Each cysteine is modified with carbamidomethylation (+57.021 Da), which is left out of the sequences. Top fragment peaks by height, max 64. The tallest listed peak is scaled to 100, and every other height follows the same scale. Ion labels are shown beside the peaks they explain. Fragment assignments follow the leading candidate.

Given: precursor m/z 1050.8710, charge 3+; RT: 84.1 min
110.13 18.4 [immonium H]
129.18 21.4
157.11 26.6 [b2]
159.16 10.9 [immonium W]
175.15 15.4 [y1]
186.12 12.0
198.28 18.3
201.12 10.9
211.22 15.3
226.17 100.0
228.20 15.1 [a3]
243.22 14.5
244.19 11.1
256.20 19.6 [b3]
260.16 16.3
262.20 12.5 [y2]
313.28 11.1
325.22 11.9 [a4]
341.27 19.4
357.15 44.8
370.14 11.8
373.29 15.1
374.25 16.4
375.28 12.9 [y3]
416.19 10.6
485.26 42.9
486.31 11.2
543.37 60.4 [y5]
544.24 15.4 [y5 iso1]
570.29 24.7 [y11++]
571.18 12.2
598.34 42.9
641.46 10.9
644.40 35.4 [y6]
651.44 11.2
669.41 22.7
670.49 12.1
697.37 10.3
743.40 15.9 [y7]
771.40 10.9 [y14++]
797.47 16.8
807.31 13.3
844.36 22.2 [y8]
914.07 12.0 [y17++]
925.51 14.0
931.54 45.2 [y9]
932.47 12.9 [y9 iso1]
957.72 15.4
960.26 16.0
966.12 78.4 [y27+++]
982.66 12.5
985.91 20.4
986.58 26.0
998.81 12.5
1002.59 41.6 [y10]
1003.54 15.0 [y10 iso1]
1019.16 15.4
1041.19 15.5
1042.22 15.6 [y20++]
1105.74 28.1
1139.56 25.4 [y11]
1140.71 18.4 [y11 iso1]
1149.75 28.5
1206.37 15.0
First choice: GVVPQM(+15.99)QLAQQGALTAWSEHASTVTPALSR
Confidence: 0.50
Runners-up: GVVPQMQLAQQGSLTAWSEHASTVTPALSR [0.40]
More than one sequence is compatible with the scan.

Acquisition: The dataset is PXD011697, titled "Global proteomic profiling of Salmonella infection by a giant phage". The sample: organism: Salmonella enterica serovar Typhimurium; material: cells; medium: M9CA medium with glucose. Digestion enzyme: trypsin. What were the spectra measured on? Orbitrap Fusion Lumos. Low-resolution MS/MS; allow 0.5 m/z on fragment masses.